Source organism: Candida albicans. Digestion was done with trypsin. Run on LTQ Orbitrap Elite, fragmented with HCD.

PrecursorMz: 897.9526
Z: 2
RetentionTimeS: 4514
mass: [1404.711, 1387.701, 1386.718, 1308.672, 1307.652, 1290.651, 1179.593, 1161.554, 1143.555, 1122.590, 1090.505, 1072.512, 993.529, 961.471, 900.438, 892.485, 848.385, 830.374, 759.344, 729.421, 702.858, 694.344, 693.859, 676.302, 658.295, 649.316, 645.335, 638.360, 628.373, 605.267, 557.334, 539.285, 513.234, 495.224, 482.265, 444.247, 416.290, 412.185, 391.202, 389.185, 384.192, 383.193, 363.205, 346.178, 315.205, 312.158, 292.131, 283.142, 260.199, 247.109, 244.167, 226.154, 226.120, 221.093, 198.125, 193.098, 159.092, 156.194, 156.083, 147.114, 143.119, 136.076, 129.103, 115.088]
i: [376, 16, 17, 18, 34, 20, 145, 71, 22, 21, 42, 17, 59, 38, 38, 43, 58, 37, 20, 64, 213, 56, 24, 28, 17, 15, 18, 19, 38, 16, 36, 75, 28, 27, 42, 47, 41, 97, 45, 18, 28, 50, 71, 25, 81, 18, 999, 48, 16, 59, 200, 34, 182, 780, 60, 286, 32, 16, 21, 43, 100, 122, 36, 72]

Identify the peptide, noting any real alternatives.
GYAVPQGETYTAIEAPK
Certainty: 99%

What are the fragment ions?
b3 at 292.131; b2 at 221.093; y13 at 1404.711; a2 at 193.098; y13^2+ at 702.858; y2 at 244.167; internal PQ at 226.120; y11 at 1179.593; imm. Y at 136.076; internal PQGE at 412.185; y3 at 315.205; a4 at 363.205; y7 at 729.421; internal PQ-CO at 198.125; y9 at 993.529; y13-NH3^2+ at 694.344; internal PQG at 283.142; y4 at 444.247; b4 at 391.202; y1 at 147.114; y8 at 892.485; y6 at 628.373; y5 at 557.334; y1-H2O at 129.103; y2-H2O at 226.154; y12 at 1307.652; internal PQGET at 513.234; internal PQGETY at 676.302; y13-H2O^2+ at 693.859; y10 at 1122.590; y12-H2O^2+ at 645.335; y13-H2O at 1386.718; y13-NH3 at 1387.701

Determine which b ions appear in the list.
b2, b3 and b4.

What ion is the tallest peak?
Assignment for m/z 292.131: b3, i.e. the first 3 residues (GYA), charge 1+.